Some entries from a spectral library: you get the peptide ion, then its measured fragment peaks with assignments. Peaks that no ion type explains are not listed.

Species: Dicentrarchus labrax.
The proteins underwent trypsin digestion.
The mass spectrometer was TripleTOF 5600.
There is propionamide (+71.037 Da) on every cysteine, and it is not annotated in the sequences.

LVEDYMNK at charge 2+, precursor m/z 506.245
(129.102,0.03) = y1-H2O
(185.163,0.28) = a2
(213.158,0.23) = b2
(244.129,0.04) = y2-NH3
(245.078,0.03) = internal ED
(261.154,0.04) = y2
(279.098,0.03) = internal DY
(449.705,0.03) = y7++
(555.266,0.10) = y4
(670.284,0.10) = y5
(781.320,0.07) = y6-H2O
(782.305,0.08) = y6-NH3
(799.329,1.00) = y6
(898.394,0.16) = y7
Confidence in the match: confident, 99%

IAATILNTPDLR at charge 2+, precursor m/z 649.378
(157.135,0.05) = a2
(185.127,0.22) = b2
(288.204,0.45) = y2
(339.201,0.27) = b4-H2O
(357.212,0.17) = b4
(452.280,0.20) = b5-H2O
(470.301,0.12) = b5
(483.258,0.10) = y4-NH3
(500.284,0.25) = y4
(555.389,0.05) = a6
(565.366,0.13) = b6-H2O
(583.376,0.09) = b6
(601.340,0.14) = y5
(640.872,0.15) = precursor-NH3++
(698.339,0.18) = y6-NH3
(715.380,0.60) = y6
(798.480,0.08) = b8
(810.450,0.08) = y7-H2O
(811.440,0.10) = y7-NH3
(828.455,1.00) = y7
(941.541,0.34) = y8
(1042.596,0.23) = y9
(1113.634,0.30) = y10
Confidence in the match: confident, 99%